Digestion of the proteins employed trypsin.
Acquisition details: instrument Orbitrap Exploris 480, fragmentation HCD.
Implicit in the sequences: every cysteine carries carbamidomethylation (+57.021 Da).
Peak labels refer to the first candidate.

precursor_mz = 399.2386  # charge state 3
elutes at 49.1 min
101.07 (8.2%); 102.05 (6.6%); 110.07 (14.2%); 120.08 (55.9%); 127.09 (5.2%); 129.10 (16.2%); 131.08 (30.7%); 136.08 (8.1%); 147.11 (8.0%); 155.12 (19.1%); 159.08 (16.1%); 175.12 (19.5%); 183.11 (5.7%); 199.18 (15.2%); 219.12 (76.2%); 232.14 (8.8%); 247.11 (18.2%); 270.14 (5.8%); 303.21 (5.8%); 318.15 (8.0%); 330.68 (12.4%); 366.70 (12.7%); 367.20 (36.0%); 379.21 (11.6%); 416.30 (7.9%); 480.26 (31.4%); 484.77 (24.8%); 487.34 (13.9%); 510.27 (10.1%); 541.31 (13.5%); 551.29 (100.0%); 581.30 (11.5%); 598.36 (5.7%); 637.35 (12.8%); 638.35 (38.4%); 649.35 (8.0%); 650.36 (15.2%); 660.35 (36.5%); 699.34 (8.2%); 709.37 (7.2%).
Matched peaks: 101.07 [imm Q], 102.05 [imm E], 175.12 [y1], 303.21 [y2], 416.30 [y3], 487.34 [y4], 510.27 [b4], 581.30 [b5], 598.36 [y5-NH3]
Interpretation: (pyro)-QRELAQAIKR - 90%
Chemical formula: C51H90N18O15
Theoretical neutral mass: 1194.6833 Da
Error: +8.9 ppm
Intensity explained: 12%
Taxon: Rhizobium johnstonii
Likely interfering peptide: M(ox)VATFGR (2+, m/z 399.20): 232.14 [y2], 247.11 [b2], 318.15 [b3], 379.21 [y3], 480.26 [y4], 551.29 [y5], 650.36 [y6]